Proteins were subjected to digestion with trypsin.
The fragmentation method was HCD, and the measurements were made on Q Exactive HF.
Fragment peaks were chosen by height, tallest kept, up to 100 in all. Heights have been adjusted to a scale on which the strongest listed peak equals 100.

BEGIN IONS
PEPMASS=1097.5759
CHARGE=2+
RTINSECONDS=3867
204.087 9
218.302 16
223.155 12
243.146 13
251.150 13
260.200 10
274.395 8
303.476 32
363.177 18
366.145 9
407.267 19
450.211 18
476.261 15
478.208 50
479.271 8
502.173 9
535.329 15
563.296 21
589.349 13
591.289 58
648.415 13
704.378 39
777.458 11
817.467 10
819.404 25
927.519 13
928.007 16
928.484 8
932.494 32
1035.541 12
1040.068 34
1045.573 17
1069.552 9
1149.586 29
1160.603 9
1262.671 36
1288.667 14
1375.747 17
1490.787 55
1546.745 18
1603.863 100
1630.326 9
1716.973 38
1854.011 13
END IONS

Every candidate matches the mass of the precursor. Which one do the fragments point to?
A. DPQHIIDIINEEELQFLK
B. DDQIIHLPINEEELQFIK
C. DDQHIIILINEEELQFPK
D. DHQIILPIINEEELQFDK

A, which is DPQHIIDIINEEELQFLK.

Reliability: confident, 99%
What each peak is:
260.20,y2
407.27,y3
535.33,y4
648.42,y5
777.46,y6
1035.54,y8
1149.59,y9
1262.67,y10
1375.75,y11
1490.79,y12
1603.86,y13
1716.97,y14
1854.01,y15
927.52,y15^2+
1040.07,y17^2+
478.21,b4
591.29,b5
704.38,b6
819.40,b7
932.49,b8
1045.57,b9
1288.67,b11
1546.75,b13
450.21,a4
563.30,a5
223.16,internal-HI-CO
251.15,internal-HI
363.18,internal-PQH
476.26,internal-PQHI
589.35,internal-PQHII